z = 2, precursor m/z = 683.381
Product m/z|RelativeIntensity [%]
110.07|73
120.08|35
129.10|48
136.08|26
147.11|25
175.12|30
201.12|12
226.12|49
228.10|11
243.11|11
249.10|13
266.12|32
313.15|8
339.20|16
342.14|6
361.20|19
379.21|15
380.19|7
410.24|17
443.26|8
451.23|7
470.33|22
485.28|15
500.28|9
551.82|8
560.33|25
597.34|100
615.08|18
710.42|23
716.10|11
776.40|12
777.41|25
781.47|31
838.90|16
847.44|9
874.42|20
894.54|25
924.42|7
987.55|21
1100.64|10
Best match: HQLPLPYEQLK, probability 0.90
Mods: none
Molecular formula: C64H100N16O17
Calculated monoisotopic mass: 1364.7452 Da
Matched intensity: 37%
Bond coverage: 4 of 10
Source protein: MAD2L1-binding protein (Mad2l1bp, Q9DCX1)
Organism: Mus musculus
Measured neutral mass: 1364.747 Da
Residues whose order the peaks leave open: H1-Q2, P4-L5, P6-L10
Labelled peaks: 110.07 immonium H | 129.10 y1-H2O+ | 136.08 immonium Y | 147.11 y1+ | 249.10 b2-NH3+ | 266.12 b2+ | 339.20 internal-QLP | 361.20 b3-H2O+ | 379.21 b3+ | 777.41 y6+ | 987.55 y8+ | 1100.64 y9+
Likely also present: ASSPQLALPGPQAK (2+, m/z 682.88): 500.28 y5+ | 597.34 y6+ | 710.42 y7+ | 894.54 y9+

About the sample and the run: Sample source (organism): Mus musculus. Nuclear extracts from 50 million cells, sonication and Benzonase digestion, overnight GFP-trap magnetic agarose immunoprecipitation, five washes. Sample details: material: nuclear extract; extract: GFP-trap immunoprecipitate. The protein sample was treated with trypsin for digestion. Fragmentation: HCD; instrument: Q Exactive HF-X.